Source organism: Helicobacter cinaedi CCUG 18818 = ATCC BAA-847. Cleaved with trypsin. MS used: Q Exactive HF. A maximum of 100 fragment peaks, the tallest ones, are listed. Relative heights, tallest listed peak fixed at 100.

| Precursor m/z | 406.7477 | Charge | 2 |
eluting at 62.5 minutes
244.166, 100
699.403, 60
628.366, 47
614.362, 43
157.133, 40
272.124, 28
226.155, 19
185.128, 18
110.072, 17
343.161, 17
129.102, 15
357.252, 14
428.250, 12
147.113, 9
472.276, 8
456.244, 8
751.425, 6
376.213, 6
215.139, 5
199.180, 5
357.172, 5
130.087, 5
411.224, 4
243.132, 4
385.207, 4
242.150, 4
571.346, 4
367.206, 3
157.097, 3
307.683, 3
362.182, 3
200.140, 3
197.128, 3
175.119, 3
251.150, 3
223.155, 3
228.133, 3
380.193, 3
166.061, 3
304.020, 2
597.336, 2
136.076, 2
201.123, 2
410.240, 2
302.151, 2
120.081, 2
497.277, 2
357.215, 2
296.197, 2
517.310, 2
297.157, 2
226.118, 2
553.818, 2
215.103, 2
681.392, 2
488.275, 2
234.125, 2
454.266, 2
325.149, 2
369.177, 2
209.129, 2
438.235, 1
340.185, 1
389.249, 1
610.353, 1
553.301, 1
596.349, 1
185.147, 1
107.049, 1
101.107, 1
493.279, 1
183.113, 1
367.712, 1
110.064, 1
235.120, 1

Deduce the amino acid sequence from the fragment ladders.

The precursor ion (m/z 406.7477, charge 2+) has a neutral mass of 811.481 Da.

Start at 19.018 (water plus a proton) and follow the y series from the C-terminus:
y1 147.113: +128.095 = K
y2 244.166: +97.053 = P
y3 357.252: +113.086 = L/I
y4 472.276: +115.024 = D
y5 571.346: +99.070 = V
y6 628.366: +57.020 = G
y7 699.403: +71.037 = A
Gap from the last y ion to MH+: 113.09 = L/I

The b ions, taken from the N-terminus, build up from a proton (1.007):
b2 185.128: +184.121 = a gap that fits A + L/I (order open)
b3 242.150: +57.022 = G
b5 456.244: +214.094 = a gap that fits D + V (order open)
What remains between the final b ion and the whole peptide (MH+, less water)? 338.23 = a stretch of undetermined residues

With a calculated mass of 811.480 Da, IAGVDLPK is the matched peptide. The mass differences alone cannot distinguish L from I.

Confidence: very high, 99%
Fragment assignments:
147.113,y1
244.166,y2
357.252,y3
472.276,y4
571.346,y5
628.366,y6
699.403,y7
185.128,b2
242.150,b3
456.244,b5
129.102,y1-H2O
130.087,y1-NH3
226.155,y2-H2O
454.266,y4-H2O
610.353,y6-H2O
681.392,y7-H2O
438.235,b5-H2O
157.133,a2
428.250,a5
157.097,int(GV)
215.103,int(VD)
228.133,int(AGV)
272.124,int(GVD)
343.161,int(AGVD)
385.207,int(GVDL)
101.107,immonium K
Further peaks fit a co-eluting peptide: ILEIHPQTLR, charge 3, m/z 407.24; its peaks: y1 175.119, y3 389.249, y4 517.310, y5 614.362, y6 751.425